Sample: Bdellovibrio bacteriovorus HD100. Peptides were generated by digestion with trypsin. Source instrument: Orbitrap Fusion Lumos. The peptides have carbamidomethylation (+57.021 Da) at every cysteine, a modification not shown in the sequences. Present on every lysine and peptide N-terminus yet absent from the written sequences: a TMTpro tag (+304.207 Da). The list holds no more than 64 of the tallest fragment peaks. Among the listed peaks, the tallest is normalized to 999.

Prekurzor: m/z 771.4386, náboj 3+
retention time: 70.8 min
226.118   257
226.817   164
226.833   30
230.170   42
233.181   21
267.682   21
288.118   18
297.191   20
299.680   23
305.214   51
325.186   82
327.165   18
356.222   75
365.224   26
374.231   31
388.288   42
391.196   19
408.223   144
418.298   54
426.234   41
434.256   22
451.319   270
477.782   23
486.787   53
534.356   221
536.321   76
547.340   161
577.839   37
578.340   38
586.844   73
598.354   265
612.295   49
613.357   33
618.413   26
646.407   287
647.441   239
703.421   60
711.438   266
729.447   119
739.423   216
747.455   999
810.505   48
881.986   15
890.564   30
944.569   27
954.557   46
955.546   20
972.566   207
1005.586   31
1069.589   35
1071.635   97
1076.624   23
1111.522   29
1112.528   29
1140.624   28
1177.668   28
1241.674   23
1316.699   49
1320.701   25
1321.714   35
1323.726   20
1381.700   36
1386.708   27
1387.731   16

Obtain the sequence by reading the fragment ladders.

From precursor m/z 771.4386 and charge 3+, the neutral mass comes to 2311.294 Da.

For the y series, read from the C-terminus and start from water plus a proton (19.018):
y1 451.319: +432.301 = K(+304.21)
y2 598.354: +147.035 = M(+15.99)
y3 711.438: +113.084 = L/I
y4 810.505: +99.067 = V
y6 954.557: +144.052 = maybe G + S; order not shown
y7 1069.589: +115.032 = D
y8 1140.624: +71.035 = A
y9 1241.674: +101.050 = T
End of the y ladder to MH+: 1070.63 = a stretch of undetermined residues

We read the b series from the N-terminus, starting from a proton (1.007):
b1 418.298: +417.291 = L/I with the terminal +304.21
b2 547.340: +129.042 = E
b3 646.407: +99.067 = V
b4 747.455: +101.048 = T
b6 972.566: +225.111 = maybe P + Q; order not shown
b7 1071.635: +99.069 = V

So far the sequence reads LEVT<225.111>VTAD<144.052>VLM[Oxidation]K, with masses in place of the unread parts. Read L as L or I.

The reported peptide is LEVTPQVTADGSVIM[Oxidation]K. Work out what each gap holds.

225.111 = PQ (calculated 225.111)
144.052 = GS (calculated 144.053)
The peptide's calculated mass is 2311.295 Da.

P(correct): 0.99
Interpreted peaks: 747.46 (b4), 646.41 (b3), 451.32 (y1), 711.44 (y3), 598.35 (y2), 226.12 (int PQ), 647.44 (y3-CH4SO), 534.36 (y2-CH4SO), 972.57 (b6), 547.34 (b2), 729.45 (b4-H2O), 1071.64 (b7), 325.19 (int PQV), 356.22 (y3 2+), 418.30 (b1), 305.21 (tag ion), 612.30 (int PQVTAD), 810.51 (y4), 954.56 (y6), 426.23 (int VTPQ), 1069.59 (y7), 1005.59 (y7-CH4SO), 890.56 (y6-CH4SO), 1177.67 (y9-CH4SO), 1140.62 (y8), 944.57 (a6), 618.41 (a3), 477.78 (y6 2+), 1241.67 (y9), 1076.62 (y8-CH4SO), 299.68 (y2 2+), 267.68 (y2-CH4SO 2+), 955.55 (b6-NH3), 327.17 (int TPQ), 288.12 (int TAD)